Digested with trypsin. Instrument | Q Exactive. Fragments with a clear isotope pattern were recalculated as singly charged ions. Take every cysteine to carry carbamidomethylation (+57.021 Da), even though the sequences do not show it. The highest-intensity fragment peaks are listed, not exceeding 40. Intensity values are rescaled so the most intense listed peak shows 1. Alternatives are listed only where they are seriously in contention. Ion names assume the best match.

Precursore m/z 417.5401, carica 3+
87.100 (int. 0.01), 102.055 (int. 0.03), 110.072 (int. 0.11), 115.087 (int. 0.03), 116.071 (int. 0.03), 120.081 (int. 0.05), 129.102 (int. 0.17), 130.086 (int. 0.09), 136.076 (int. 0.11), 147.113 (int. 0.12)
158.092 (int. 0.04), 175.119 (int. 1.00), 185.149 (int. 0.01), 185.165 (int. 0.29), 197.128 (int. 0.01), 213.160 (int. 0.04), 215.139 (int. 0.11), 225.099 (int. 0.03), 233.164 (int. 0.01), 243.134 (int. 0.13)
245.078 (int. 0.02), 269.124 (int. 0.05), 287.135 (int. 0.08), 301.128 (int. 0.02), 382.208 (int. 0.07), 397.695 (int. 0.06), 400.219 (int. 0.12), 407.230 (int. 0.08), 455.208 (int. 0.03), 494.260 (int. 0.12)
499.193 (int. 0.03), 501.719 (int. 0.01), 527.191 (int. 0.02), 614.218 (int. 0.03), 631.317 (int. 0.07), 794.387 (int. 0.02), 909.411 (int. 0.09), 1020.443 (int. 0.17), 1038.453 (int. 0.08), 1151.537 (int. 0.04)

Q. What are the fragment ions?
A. 147.113 [y1], 407.230 [y3], 494.260 [y4], 631.317 [y5], 794.387 [y6], 397.695 [y6++], 909.411 [y7], 455.208 [y7++], 1038.453 [y8], 1151.537 [y9], 213.160 [b2], 129.102 [y1-H2O], 130.086 [y1-NH3], 1020.443 [y8-H2O], 185.165 [a2], 215.139 [IE-CO internal], 225.099 [HS internal], 243.134 [IE internal], 245.078 [ED internal], 301.128 [YH internal], 102.055 [E immonium], 110.072 [H immonium], 136.076 [Y immonium]

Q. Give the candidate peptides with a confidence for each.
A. VIEDYHSPYK
How sure: firm

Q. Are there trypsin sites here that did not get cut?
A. Missed cleavages: none.

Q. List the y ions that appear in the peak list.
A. y1, y3, y4, y5, y6, y7, y8 and y9.

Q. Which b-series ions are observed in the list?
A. b2.

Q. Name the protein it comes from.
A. Two-domain arginine kinase (I0FXI7), residues 89 to 98 (shared; other genes: 1).